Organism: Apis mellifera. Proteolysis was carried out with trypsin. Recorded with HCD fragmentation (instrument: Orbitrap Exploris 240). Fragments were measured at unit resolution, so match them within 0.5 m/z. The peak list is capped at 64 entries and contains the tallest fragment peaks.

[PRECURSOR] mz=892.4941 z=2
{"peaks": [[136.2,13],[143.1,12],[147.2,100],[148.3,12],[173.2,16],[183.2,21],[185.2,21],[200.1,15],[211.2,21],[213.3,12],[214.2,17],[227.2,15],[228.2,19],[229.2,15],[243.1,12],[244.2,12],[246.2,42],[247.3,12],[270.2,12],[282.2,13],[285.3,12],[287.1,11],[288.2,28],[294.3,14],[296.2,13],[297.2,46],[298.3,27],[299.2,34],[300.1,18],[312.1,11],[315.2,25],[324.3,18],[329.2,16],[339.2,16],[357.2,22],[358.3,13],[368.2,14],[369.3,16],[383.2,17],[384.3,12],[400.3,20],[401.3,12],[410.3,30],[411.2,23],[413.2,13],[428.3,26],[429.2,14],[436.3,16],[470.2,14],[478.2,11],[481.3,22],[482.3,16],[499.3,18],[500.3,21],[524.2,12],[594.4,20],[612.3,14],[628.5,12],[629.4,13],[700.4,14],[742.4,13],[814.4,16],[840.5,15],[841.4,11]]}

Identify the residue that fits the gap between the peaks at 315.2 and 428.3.
Here the gap is 113.1, a match for leucine or isoleucine (L/I) with its residue mass of 113.1.

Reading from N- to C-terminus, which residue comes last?
Glutamine, Q.

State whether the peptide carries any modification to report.
None.

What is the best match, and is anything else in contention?
AAATIAIEVSEALVQAVQ
How sure: confident

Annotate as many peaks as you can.
y1 = 147.2 | b4-H2O = 297.2 | y2 = 246.2 | y3-H2O = 299.2 | b5-H2O = 410.3 | b5 = 428.3 | b4 = 315.2 | b6-H2O = 481.3 | a5 = 400.3 | b7-H2O = 594.4 | y2-H2O = 228.2 | b6 = 499.3 | b3 = 214.2 | b9 = 840.5 | b7 = 612.3 | b2 = 143.1

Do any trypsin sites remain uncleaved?
There are none.

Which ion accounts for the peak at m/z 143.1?
The signal at m/z 143.1 corresponds to b2, namely the first 2 residues (AA), charge 1+.

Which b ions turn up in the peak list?
b2, b3, b4, b5, b6, b7 and b9.

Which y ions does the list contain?
y1 and y2.